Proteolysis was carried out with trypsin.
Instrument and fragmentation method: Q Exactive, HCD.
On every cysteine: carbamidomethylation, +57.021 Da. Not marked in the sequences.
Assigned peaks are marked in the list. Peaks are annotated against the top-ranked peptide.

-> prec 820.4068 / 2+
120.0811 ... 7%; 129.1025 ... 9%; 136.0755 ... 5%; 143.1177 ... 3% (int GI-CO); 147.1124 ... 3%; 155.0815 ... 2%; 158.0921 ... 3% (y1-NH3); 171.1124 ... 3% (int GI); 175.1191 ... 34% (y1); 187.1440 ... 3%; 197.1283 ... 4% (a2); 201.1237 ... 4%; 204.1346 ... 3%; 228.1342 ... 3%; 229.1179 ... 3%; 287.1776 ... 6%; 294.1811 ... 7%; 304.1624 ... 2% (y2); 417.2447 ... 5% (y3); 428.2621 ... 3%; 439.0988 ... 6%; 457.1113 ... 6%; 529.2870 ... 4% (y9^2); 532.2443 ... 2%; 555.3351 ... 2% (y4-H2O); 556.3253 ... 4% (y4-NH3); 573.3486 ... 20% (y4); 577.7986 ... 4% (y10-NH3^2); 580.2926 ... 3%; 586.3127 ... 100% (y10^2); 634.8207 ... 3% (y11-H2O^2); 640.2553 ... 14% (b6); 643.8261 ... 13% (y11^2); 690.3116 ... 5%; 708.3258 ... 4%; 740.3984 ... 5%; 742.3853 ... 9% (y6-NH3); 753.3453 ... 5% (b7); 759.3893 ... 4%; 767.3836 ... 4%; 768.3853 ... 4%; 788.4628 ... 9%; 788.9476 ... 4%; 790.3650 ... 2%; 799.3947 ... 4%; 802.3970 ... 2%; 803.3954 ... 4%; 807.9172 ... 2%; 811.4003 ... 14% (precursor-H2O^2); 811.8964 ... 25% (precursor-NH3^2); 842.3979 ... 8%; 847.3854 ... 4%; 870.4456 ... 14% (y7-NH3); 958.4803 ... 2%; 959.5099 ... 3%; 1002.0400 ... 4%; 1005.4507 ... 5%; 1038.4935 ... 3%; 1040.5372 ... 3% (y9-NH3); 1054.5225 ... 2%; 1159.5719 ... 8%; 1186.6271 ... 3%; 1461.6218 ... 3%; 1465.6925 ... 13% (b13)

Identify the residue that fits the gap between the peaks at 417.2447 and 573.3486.
Gap of 156.1039 observed, consistent with residue mass 156.1011 for arginine (R).

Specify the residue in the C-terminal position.
It is arginine (R).

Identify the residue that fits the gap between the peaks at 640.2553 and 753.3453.
Gap 113.0900: leucine or isoleucine (L/I), residue mass 113.0841.

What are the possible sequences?
[Gln->pyro-Glu]-QLEDNGIQADRLER, probability 99%

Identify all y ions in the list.
y1, y2, y3, y4, y9, y10 and y11.

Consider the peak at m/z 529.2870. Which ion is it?
Peak m/z 529.2870 -> y9^2: the last 9 residues (GIQADRLER), charge 2+.

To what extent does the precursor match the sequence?
Theory gives m/z 820.4054; the error is then +1.8 ppm.